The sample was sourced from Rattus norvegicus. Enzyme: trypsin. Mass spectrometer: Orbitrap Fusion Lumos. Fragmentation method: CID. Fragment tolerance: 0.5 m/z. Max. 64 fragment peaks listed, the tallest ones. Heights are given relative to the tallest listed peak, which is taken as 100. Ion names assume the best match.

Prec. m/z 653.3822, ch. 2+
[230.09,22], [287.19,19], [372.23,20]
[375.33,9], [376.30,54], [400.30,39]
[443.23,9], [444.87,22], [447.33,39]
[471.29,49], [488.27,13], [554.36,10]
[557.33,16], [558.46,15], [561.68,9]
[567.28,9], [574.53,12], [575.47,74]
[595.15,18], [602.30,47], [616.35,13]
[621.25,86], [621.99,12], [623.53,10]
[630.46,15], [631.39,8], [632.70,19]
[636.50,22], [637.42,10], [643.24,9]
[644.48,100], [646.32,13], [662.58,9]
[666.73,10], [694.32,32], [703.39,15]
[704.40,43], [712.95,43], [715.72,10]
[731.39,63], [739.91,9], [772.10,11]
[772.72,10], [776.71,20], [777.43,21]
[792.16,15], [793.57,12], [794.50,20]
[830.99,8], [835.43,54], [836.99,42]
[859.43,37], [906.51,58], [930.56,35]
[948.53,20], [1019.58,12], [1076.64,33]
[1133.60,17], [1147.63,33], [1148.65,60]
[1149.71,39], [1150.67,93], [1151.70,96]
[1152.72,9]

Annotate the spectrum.
y1 +K(+229.16) at 376.30, y2 +A at 447.33, y3 +Q at 575.47, y4 +E at 704.40, y5 +M at 835.43, y6 +A at 906.51, y7 +L at 1019.58, b1 +(+229.16)-G at 287.19, b2 +L at 400.30, b3 +A at 471.29, b4 +M at 602.30, b5 +E at 731.39, b6 +Q at 859.43, b7 +A at 930.56, y3-H2O at 557.33, a2 at 372.23, a3 at 443.23, a5 at 703.39, prec-H2O^2 at 644.48

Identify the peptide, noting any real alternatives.
(+229.16)-GLAMEQAK(+229.16), 0.99

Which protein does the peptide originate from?
Triokinase/FMN cyclase (Tkfc, Q4KLZ6), residues 119 to 126.

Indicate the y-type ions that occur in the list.
y1, y2, y3, y4, y5, y6 and y7.